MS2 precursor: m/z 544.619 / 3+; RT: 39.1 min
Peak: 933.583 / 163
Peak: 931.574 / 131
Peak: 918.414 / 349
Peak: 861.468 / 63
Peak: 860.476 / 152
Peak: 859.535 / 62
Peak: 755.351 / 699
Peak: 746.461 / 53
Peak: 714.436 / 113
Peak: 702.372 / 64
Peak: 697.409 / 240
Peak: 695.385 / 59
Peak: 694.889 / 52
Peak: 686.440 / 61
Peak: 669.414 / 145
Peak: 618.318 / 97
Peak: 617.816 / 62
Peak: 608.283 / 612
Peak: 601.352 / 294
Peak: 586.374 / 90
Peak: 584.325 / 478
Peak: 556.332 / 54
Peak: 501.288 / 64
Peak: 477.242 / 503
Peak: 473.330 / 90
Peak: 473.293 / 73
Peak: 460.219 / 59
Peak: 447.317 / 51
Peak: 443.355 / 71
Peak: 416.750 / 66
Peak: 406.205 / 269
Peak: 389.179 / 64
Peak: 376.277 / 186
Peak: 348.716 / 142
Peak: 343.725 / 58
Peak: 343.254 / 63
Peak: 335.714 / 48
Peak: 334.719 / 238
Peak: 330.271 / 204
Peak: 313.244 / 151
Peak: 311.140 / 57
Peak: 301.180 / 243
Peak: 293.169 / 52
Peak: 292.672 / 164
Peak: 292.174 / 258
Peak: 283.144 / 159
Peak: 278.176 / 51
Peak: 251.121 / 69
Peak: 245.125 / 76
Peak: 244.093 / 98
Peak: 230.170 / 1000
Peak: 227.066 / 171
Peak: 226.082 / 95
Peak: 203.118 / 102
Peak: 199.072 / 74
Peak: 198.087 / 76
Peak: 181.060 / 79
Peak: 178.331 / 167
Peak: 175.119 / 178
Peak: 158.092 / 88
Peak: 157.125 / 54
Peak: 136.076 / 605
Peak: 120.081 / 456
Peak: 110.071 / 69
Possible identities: {"QDK(tmt)IYFMAGSSR": "99%"}
PTMs: a TMT 6/10/11-plex tag on K3; Monoisotopic mass: 1630.8340 Da; Cleavages seen: 8 of 11; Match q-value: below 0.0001; From protein: Endoplasmin (HSP90B1, P14625); Residues: 535-546; Taxon: Homo sapiens; Neutral mass: 1630.835 Da
Ions assigned: 120.081: immonium F, 136.076: immonium Y, 158.092: y1-NH3, 175.119: y1, 226.082: b2-H2O, 227.066: b2-NH3, 230.170: cleaved tag, 244.093: b2, 245.125: y2-NH3, 283.144: internal YF-CO, 292.174: b3-H2O²⁺, 301.180: b3²⁺, 311.140: internal YF, 348.716: b4-H2O²⁺, 389.179: y4-NH3, 406.205: y4, 460.219: y5-NH3, 473.293: internal DK(tmt), 477.242: y5, 584.325: b3-NH3, 586.374: internal DK(tmt)I, 601.352: b3, 608.283: y6, 686.440: a4, 694.889: y10²⁺, 695.385: y10²⁺ iso1, 697.409: b4-NH3, 714.436: b4, 755.351: y7, 860.476: b5-NH3, 918.414: y8

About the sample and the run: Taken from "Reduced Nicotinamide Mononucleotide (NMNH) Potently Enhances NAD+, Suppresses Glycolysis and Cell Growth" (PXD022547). Biological source: Homo sapiens. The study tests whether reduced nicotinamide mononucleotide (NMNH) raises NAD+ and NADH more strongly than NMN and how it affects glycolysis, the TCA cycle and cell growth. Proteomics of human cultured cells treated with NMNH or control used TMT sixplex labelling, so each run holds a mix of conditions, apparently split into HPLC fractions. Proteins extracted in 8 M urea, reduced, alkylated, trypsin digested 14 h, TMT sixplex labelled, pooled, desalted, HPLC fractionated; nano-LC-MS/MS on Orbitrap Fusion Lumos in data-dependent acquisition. Experimental condition: material: cultured cells. The proteins underwent trypsin digestion. MS/MS on Orbitrap Fusion Lumos, fragmentation by HCD.